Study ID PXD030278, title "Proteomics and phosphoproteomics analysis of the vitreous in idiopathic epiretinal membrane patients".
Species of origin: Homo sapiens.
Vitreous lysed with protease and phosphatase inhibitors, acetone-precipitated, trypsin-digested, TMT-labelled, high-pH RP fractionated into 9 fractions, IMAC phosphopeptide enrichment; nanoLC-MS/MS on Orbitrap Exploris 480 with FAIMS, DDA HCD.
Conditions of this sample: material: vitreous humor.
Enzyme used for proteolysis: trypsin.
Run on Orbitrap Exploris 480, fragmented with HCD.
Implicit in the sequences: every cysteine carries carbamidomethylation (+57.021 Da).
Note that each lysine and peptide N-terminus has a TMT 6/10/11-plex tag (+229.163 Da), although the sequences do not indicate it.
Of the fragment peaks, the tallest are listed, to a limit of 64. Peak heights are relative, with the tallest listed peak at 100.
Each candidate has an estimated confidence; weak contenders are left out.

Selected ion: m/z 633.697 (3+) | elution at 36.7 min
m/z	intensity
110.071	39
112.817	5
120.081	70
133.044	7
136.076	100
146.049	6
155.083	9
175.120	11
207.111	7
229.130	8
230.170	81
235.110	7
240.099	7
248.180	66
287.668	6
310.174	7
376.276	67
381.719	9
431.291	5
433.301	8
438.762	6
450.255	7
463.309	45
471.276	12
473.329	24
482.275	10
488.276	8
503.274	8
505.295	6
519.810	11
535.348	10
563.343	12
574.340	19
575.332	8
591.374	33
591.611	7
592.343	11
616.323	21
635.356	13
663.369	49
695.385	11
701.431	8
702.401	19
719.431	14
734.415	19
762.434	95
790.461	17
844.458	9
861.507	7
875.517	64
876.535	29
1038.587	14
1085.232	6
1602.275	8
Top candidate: FQSAVLYAAQQSK
Reliability: 99%
PTMs: only the fixed ones
Monoisotopic mass: 1898.0667 Da
Bond coverage: 10 of 12
Protein: Beta-mannosidase (MANBA, O00462)
Protein positions: 144-156
Neutral mass: 1898.069 Da
Fragment annotation: 120.081 (imm F); 136.076 (imm Y); 207.111 (internal YA-CO); 230.170 (cleaved tag); 235.110 (internal YA); 287.668 (y3-NH3++); 376.276 (y1); 463.309 (y2); 488.276 (b2-NH3); 505.295 (b2); 574.340 (y3-NH3); 591.374 (y3); 663.369 (b4); 702.401 (y4-NH3); 719.431 (y4); 762.434 (b5); 790.461 (y5); 844.458 (y6-NH3); 861.507 (y6); 875.517 (b6); 1038.587 (b7)